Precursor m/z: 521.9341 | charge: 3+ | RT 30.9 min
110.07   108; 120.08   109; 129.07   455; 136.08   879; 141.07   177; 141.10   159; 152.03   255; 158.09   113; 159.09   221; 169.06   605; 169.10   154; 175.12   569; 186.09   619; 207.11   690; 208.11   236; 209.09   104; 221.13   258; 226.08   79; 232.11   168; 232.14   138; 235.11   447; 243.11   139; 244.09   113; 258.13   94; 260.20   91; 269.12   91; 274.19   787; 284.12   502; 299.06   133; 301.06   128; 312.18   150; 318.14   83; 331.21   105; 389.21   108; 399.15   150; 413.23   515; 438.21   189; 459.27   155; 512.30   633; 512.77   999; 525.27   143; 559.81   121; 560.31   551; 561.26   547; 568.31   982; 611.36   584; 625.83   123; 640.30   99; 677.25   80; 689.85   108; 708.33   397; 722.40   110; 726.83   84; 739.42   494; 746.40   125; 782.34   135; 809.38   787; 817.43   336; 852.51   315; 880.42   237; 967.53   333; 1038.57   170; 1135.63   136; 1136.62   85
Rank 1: GQGADPADLQVVTHR (secure, 99%)
Calculated monoisotopic mass: 1562.7801 Da; Mass error: +0.2 ppm; Backbone bonds with an ion: 13 of 14; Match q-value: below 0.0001; Taxon: Frankia alni; Order taken from the database: G1-Q2
Peaks accounted for:
110.07 → H immonium
129.07 → internal-GA
141.10 → internal-PA-CO
158.09 → a2
169.06 → b2-NH3
169.10 → internal-PA
175.12 → y1
186.09 → b2
226.08 → b3-NH3
243.11 → b3
244.09 → internal-GAD
284.12 → internal-ADP
312.18 → y2
399.15 → internal-DPAD
413.23 → y3
512.30 → y4
525.27 → internal-PADLQ
559.81 → y10-NH3²⁺
568.31 → y10²⁺
611.36 → y5
625.83 → y11²⁺
689.85 → y13²⁺
722.40 → y6-NH3
739.42 → y6
852.51 → y7
967.53 → y8
1038.57 → y9
1135.63 → y10
Probably co-isolated: YATFGDDVR/2 at m/z 522.24, with b2 235.11, y2 274.19, y3 389.21, y6 708.33, y7 809.38, y8 880.42

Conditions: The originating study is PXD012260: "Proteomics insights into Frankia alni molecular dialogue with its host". Sample organism: Frankia alni ACN14a. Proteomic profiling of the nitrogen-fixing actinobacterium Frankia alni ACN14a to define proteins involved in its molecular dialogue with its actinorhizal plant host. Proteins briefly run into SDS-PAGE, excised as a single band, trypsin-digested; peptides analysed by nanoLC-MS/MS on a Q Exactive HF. Experimental condition: strain: ACN14a. Digest: trypsin.